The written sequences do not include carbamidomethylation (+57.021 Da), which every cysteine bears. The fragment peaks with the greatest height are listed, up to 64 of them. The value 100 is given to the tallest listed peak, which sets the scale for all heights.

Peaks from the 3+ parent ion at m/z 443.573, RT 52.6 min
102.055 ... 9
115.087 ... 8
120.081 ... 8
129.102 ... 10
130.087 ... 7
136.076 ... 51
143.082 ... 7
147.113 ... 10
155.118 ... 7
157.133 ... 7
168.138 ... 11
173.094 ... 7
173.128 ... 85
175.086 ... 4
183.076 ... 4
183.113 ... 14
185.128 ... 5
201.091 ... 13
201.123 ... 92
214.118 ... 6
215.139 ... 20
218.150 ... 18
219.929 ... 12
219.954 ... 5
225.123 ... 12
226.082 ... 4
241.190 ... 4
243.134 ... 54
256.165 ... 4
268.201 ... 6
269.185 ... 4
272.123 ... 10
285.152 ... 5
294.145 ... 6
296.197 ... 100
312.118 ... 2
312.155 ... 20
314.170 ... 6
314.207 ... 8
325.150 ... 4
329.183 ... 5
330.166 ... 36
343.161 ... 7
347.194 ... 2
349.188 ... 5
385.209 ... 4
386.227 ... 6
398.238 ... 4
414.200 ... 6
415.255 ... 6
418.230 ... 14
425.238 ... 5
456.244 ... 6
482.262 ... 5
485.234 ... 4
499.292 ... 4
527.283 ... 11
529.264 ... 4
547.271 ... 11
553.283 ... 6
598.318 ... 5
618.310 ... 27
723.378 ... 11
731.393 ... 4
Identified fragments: y1 at 147.11 | y2 at 218.15 | y3 at 347.19 | y4 at 418.23 | y5 at 547.27 | y6 at 618.31 | y7 at 731.39 | b2 at 143.08 | b3 at 256.17 | b4 at 385.21 | b5 at 456.24 | b6 at 527.28 | b7 at 598.32 | y1-H2O at 129.10 | y1-NH3 at 130.09 | y2-NH3 at 201.12 | y3-H2O at 329.18 | y3-NH3 at 330.17 | y5-H2O at 529.26 | a2 at 115.09 | internal-AAA at 214.12 | internal-EAA at 272.12 | internal-ALE at 314.17 | internal-EAAA at 343.16 | imm E at 102.06
What it could be:
#1 AALEAAAIAEAEAK (99%)
Elemental formula: C57H97N15O21
Monoisotopic mass: 1327.6983 Da
Intensity explained: 37%
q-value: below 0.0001
Observed mass: 1327.697 Da

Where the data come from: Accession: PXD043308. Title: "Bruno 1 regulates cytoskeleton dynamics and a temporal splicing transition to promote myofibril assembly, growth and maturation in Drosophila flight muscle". This sample is of Drosophila melanogaster origin. Sample conditions: material: flight muscle. The protein sample was treated with trypsin for digestion. Acquisition: HCD on Q Exactive HF.